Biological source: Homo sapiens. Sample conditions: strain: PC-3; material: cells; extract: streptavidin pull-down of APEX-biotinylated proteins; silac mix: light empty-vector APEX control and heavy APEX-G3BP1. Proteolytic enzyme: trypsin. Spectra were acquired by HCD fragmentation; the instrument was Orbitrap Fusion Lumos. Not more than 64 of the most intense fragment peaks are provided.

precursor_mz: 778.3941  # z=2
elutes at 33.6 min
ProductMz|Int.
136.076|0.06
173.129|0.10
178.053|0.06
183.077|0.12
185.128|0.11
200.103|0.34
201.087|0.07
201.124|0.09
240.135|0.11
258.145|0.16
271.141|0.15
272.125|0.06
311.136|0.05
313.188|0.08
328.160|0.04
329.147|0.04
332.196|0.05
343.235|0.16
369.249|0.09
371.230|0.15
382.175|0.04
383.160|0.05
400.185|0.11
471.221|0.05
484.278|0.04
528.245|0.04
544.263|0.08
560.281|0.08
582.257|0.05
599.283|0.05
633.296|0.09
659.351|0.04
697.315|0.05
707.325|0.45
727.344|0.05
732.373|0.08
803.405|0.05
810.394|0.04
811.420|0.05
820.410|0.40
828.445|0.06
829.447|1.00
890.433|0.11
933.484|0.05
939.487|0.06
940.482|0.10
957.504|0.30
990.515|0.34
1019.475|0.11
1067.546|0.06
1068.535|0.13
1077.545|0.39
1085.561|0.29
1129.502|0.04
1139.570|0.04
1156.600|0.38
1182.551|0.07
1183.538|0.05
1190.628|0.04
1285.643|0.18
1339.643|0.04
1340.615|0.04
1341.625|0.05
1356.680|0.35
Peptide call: AQAEAQQPTFDALR(+10)
Est. probability: 99%
Other contenders: n/a
Chemical formula: C60[13C]6H104N16[15N]4O23
Calculated monoisotopic mass: 1554.7666 Da
Mass error: +4.5 ppm
Matched intensity: 54%
Backbone bonds with an ion: 9 of 13
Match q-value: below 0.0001
Protein: Plectin (PLEC, Q15149)
Residues: 1274-1287
Observed mass: 1554.774 Da
Stretches of unproven order: A1-Q2, P8-F10, A12-L13
Fragment assignments:
  829.447 y(7)
  1156.600 y(10)
  1356.680 y(12)
  200.103 b(2)
  957.504 y(8)
  1085.561 y(9)
  1285.643 y(11)
  271.141 b(3)
  1068.535 y(9)-NH3
  183.077 b(2)-NH3
  185.128 y(1)
  400.185 b(4)
  940.482 y(8)-NH3
  369.249 y(3)
  201.087 AE internal
  272.125 AEA internal
  939.487 y(8)-H2O
  1067.546 y(9)-H2O
  599.283 b(6)
  311.136 QAE-H2O internal
  471.221 b(5)
  582.257 b(6)-NH3
  383.160 b(4)-NH3
  727.344 b(7)
  1339.643 y(12)-NH3
  1139.570 y(10)-NH3
  328.160 AQQ internal
  484.278 y(4)
  329.147 QAE internal
  382.175 b(4)-H2O